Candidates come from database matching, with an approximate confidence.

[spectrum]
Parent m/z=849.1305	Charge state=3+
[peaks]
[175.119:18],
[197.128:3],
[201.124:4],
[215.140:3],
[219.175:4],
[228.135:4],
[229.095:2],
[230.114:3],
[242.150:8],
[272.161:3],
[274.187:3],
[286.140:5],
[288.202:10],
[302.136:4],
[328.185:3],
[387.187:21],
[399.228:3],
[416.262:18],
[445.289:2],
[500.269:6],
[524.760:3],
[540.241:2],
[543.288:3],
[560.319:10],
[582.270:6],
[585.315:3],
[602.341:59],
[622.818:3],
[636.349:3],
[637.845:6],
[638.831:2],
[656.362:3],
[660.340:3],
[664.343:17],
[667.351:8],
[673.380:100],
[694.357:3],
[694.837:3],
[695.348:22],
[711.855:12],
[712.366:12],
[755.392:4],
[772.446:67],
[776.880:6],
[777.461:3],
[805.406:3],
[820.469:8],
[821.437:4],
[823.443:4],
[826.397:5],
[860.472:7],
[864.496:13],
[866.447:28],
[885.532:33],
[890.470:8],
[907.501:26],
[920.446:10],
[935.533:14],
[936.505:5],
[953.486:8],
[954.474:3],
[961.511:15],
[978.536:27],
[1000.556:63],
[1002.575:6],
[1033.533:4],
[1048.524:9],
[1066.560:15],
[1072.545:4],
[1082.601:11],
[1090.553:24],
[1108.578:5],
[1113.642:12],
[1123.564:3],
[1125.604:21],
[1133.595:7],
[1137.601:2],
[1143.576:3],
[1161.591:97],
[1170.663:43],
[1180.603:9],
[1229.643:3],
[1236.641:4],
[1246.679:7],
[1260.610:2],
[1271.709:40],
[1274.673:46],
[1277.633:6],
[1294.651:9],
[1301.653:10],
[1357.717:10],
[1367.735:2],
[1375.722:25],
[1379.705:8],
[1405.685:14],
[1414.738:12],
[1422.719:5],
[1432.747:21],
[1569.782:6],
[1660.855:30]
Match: LQVEH[Carbamidomethyl]PVTEAITGLDLVAWQIR
Est. probability: 45%
Other possibilities: LQVE[Carbamidomethyl]HPVTEAITGLDLVAWQIR, probability 30%
The peaks do not settle the modification site.
Marked peaks, assuming the first: y1 (175.119) | y2 (288.202) | y3 (416.262) | y4 (602.341) | y5 (673.380) | y6 (772.446) | y7 (885.532) | y8 (1000.556) | y9 (1113.642) | y10 (1170.663) | y11 (1271.709) | b2 (242.150) | b5 (664.343) | b8 (961.511) | b9 (1090.553) | b10 (1161.591) | b11 (1274.673) | b11 2+ (637.845) | b12 (1375.722) | b13 (1432.747) | b15 (1660.855) | y4-NH3 (585.315) | b9-H2O (1072.545) | b10-H2O (1143.576) | b12-H2O (1357.717) | b13-H2O (1414.738) | a5 (636.349) | a10 (1133.595) | a11 (1246.679) | int(PV) (197.128) | int(VT) (201.124) | int(IT) (215.140) | int(QV) (228.135) | int(ITG) (272.161) | int(GLD) (286.140) | int(TEA) (302.136) | int(DLV) (328.185) | int(TGLD) (387.187)

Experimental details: The sample comes from Pseudomonas aeruginosa BWHPSA046. Cleaved with trypsin. Instrument = Q Exactive Plus. The peak lists were processed by MaxQuant, which moves fragments of known charge to their 1+ m/z.